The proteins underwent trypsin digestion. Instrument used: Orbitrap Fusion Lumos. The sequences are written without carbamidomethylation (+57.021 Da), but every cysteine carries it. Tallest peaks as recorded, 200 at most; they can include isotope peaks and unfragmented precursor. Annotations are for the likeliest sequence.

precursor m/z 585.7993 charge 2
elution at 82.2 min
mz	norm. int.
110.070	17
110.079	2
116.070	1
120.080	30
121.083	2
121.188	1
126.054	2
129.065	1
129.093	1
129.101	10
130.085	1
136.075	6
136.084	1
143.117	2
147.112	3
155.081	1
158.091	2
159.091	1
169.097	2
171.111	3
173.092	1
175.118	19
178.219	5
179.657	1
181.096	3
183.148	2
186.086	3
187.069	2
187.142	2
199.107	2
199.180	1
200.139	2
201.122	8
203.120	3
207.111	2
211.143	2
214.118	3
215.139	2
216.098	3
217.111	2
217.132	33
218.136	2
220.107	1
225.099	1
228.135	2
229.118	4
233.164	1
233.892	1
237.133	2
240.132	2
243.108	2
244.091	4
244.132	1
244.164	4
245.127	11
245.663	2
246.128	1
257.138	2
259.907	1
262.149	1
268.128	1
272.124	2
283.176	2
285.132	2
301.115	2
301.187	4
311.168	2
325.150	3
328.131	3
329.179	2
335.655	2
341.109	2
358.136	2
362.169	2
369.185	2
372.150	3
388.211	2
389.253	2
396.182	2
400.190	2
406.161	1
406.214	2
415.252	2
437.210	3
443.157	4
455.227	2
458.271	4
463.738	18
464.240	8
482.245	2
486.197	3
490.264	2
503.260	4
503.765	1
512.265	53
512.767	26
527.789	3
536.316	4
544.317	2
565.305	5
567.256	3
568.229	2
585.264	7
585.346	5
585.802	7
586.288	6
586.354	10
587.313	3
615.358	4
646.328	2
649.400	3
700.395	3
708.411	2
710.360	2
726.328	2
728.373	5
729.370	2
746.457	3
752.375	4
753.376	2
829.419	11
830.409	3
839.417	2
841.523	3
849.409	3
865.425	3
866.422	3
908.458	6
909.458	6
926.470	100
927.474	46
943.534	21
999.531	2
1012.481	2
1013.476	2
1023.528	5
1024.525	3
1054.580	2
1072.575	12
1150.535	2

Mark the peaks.
120.080: immonium F | 121.083: immonium F isotope | 136.075: immonium Y | 158.091: y1-NH3 | 171.111: internal-PT-CO | 175.118: y1 | 181.096: internal-PT-H2O | 199.107: internal-PT | 217.132: a2 | 218.136: a2 isotope | 245.127: b2 | 246.128: b2 isotope | 362.169: internal-PTY | 406.214: y6-H2O++ | 437.210: y3 | 455.227: y7-NH3++ | 463.738: y7++ | 464.240: y7++ isotope | 490.264: internal-PTYK | 503.260: y8-H2O++ | 503.765: y8-H2O++ isotope | 512.265: y8++ | 512.767: y8++ isotope | 565.305: y4 | 585.802: p++ | 587.313: internal-PPTYK | 710.360: y5-H2O | 728.373: y5 | 829.419: y6 | 908.458: y7-H2O | 909.458: y7-H2O isotope | 926.470: y7 | 927.474: y7 isotope | 1023.528: y8 | 1024.525: y8 isotope

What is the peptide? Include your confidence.
FPPTYKFDR
Est. probability: 99%

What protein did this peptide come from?
Inositol polyphosphate 5-phosphatase K (INPP5K, Q9BT40), residues 243 to 251.

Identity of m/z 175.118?
Peak at m/z 175.118, assigned y1: the last residue (R), charge 1+.

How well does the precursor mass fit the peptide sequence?
theoretical_mz=585.8007; error=-2.5 ppm.

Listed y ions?
y1, y3, y4, y5, y6, y7 and y8.